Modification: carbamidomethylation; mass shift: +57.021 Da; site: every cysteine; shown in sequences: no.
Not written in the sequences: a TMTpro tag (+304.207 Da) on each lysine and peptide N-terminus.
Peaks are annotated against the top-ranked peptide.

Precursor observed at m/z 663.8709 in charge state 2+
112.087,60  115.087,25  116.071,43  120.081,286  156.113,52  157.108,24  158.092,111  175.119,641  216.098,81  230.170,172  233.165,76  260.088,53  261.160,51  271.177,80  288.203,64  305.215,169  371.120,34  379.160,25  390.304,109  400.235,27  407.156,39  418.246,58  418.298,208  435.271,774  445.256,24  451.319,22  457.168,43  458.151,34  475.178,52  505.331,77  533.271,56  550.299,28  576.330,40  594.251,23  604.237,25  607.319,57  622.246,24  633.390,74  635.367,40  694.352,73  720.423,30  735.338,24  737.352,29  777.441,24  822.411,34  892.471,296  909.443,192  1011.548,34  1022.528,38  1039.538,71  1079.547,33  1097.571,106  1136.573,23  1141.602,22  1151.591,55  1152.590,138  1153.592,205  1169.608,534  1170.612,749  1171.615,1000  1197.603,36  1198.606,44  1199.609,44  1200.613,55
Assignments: y(1) +R 175.119, y(2) +L 288.203, y(3) +F 435.271, y(4) +D 550.299, y(5) +G 607.319, y(6) +S 694.352, y(7) +Q 822.411, y(8) +S 909.443, b(1) +I 418.298, b(2) +S 505.331, b(3) +Q 633.390, b(4) +S 720.423, b(5) +G 777.441, b(6) +D 892.471, b(7) +F 1039.538, y(1)-H2O 157.108, y(1)-NH3 158.092, y(2)-NH3 271.177, y(3)-NH3 418.246, y(4)-NH3 533.271, a(1) 390.304, a(7) 1011.548, internal-SQ 216.098, internal-FL-CO 233.165, internal-SGD 260.088, internal-FL 261.160, internal-SGDF 407.156, imm(R-NH3) 112.087, imm(F) 120.081, whole tag 305.215
Peptide: ISQSGDFLR
Probability: 99%
Modifications: only the fixed ones | Theoretical neutral mass: 1325.7264 Da | Backbone bonds with an ion: 8 of 8 | Protein: Peptidyl-prolyl cis-trans isomerase FKBP9 (FKBP9, O95302) | Protein positions: 274-282 | Observed mass: 1325.727 Da | Order taken from the database: none

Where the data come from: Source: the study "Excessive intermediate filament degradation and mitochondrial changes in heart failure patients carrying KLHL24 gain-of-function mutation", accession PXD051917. Sample: Homo sapiens. Digestion enzyme: trypsin. Setup: Orbitrap Exploris 480, HCD.